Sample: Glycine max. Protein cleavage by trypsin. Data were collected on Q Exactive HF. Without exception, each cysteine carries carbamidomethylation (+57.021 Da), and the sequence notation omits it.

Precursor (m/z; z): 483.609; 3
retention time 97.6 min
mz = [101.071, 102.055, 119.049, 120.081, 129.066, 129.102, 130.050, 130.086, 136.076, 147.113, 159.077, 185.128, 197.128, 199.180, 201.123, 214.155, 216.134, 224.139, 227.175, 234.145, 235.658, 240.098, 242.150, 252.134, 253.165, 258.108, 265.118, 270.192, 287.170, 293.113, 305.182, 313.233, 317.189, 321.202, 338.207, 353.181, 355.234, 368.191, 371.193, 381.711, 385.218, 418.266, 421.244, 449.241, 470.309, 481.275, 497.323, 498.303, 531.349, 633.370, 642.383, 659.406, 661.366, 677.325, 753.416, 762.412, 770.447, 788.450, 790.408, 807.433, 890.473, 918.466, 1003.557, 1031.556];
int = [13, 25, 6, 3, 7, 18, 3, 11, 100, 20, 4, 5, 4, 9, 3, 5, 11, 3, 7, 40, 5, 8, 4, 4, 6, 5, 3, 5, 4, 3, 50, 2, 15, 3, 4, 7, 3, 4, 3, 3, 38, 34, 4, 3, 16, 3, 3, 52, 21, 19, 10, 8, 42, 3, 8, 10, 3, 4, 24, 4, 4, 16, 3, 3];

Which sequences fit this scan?
IRDLYEQLIASK
Confidence in the match: almost certain, 99%

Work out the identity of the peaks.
[(147.113, "y1"), (234.145, "y2"), (305.182, "y3"), (418.266, "y4"), (531.349, "y5"), (659.406, "y6"), (788.450, "y7"), (270.192, "b2"), (385.218, "b3"), (498.303, "b4"), (661.366, "b5"), (790.408, "b6"), (918.466, "b7"), (1031.556, "b8"), (129.102, "y1-H2O"), (130.086, "y1-NH3"), (216.134, "y2-H2O"), (287.170, "y3-H2O"), (201.123, "y4-NH3^2"), (642.383, "y6-NH3"), (321.202, "y6-H2O^2"), (770.447, "y7-H2O"), (253.165, "b2-NH3"), (368.191, "b3-NH3"), (481.275, "b4-NH3"), (470.309, "a4"), (633.370, "a5"), (762.412, "a6"), (890.473, "a7"), (1003.557, "a8"), (159.077, "AS internal"), (185.128, "IA internal"), (199.180, "LI-CO internal"), (214.155, "QL-CO internal"), (227.175, "LI internal"), (240.098, "EQ-H2O internal"), (242.150, "QL internal"), (258.108, "EQ internal"), (265.118, "YE-CO internal"), (293.113, "YE internal"), (353.181, "EQL-H2O internal"), (355.234, "QLI internal"), (371.193, "EQL internal"), (101.071, "imm(Q)"), (102.055, "imm(E)"), (136.076, "imm(Y)")]

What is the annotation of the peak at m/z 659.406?
m/z 659.406 is identified as y6, representing the last 6 residues (QLIASK), charge 1+.

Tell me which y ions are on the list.
y1, y2, y3, y4, y5, y6 and y7.

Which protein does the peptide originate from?
Phosphoribulokinase (LOC100777515, I1J4L6), residues 387 to 398; number of other genes with the same peptide: 1.